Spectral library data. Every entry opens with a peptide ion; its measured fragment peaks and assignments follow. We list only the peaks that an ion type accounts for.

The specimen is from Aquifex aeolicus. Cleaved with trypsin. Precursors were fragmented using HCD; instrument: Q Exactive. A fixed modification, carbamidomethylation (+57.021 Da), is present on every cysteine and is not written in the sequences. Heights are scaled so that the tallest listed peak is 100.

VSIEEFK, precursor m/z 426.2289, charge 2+
159.113 26 a2
173.128 12 SI-CO internal
183.113 3 SI-H2O internal
187.108 20 b2
201.123 26 SI internal
215.139 3 IE-CO internal
243.134 7 IE internal
249.123 3 EF-CO internal
259.092 8 EE internal
276.171 4 y2-H2O
277.118 3 EF internal
282.180 3 b3-H2O
294.181 37 y2
330.165 6 SIE internal
333.179 3 y5(2+)
372.176 9 IEE internal
405.213 15 y3-H2O
423.224 11 y3
459.208 10 SIEE internal
534.256 10 y4-H2O
552.266 30 y4
665.350 43 y5
734.376 5 y6-H2O
752.382 100 y6
Chance of being right: 0.99

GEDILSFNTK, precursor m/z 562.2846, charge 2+
159.076 45 a2
187.071 58 b2
201.124 34 LS internal
248.161 27 y2
302.098 79 b3
362.204 21 y3
387.186 22 a4
415.181 17 b4
509.272 22 y4
596.304 80 y5
709.388 100 y6
822.473 20 y7
919.489 12 y8-H2O
920.477 15 y8-NH3
937.498 87 y8
Chance of being right: 0.99

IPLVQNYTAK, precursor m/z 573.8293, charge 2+
183.149 54 a2
185.165 8 LV-CO internal
201.123 5 y2-NH3
211.144 45 b2
213.160 6 LV internal
218.150 9 y2
310.211 10 PLV internal
319.198 10 y3
324.229 7 b3
423.293 5 b4
455.262 7 LVQN internal
508.284 4 y9-H2O(2+)
517.287 100 y9(2+)
596.303 13 y5
707.339 12 y6-NH3
724.360 34 y6
806.411 4 y7-NH3
823.431 57 y7
936.516 47 y8
1033.569 22 y9
Chance of being right: 0.99